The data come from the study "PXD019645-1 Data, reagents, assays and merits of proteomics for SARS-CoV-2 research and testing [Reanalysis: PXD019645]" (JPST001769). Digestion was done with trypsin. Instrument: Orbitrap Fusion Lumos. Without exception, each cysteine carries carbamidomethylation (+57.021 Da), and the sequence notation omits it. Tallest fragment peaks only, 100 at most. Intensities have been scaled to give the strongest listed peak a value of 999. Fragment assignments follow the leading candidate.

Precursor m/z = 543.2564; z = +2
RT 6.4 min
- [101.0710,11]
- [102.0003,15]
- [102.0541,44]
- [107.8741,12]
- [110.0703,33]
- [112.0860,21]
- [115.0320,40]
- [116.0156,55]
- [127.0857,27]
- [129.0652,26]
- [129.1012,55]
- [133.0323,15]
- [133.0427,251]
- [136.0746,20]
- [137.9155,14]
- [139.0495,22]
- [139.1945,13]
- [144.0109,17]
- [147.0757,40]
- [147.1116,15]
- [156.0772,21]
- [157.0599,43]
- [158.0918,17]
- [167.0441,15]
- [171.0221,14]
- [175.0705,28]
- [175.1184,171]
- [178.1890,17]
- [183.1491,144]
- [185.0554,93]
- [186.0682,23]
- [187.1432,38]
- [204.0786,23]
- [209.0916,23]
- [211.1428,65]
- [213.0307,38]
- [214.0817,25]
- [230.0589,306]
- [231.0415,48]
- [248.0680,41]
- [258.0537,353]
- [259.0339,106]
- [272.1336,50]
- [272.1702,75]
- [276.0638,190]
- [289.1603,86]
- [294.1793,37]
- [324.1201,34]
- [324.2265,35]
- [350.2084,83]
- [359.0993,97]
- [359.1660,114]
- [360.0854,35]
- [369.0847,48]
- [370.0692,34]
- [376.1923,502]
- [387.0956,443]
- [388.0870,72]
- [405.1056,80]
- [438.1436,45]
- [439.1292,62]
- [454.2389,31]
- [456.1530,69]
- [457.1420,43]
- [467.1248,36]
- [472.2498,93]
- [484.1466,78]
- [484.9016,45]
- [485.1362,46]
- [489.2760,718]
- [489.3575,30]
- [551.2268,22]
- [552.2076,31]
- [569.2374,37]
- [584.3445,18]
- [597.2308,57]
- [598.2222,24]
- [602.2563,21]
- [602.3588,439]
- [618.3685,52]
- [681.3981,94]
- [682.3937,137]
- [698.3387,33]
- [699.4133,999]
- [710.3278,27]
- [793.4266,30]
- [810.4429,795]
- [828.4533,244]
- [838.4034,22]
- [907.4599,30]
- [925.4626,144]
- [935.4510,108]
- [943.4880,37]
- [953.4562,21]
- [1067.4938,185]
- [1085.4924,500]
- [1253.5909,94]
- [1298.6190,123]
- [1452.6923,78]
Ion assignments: y1 +R at 175.1184 | y4 +SVQ at 489.2760 | y5 +I at 602.3588 | b3 +[Gln->pyro-Glu]-QDP at 324.1201 | b4 +C at 484.1466 | b5 +I at 597.2308 | y1-NH3 at 158.0918 | y4-NH3 at 472.2498 | y5-H2O at 584.3445 | b4-NH3 at 467.1248 | a4 at 456.1530 | a5 at 569.2374 | p at 1085.4924 | imm. Q at 101.0710 | imm. R-NH3 at 112.0860 | imm. C(cam) at 133.0427
Peptide call: [Gln->pyro-Glu]-QDPCISVQR
Certainty: 0.90
Alternatives: none in contention
Modifications: cyclisation to pyroglutamate on the N-terminus; Molecular formula: C44H72N14O16S; Calculated monoisotopic mass: 1084.4971 Da; Share of listed intensity explained: 25%; Backbone bonds with an ion: 4 of 8; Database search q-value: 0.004; Residues the ladder does not order: Q1-P3, S6-Q8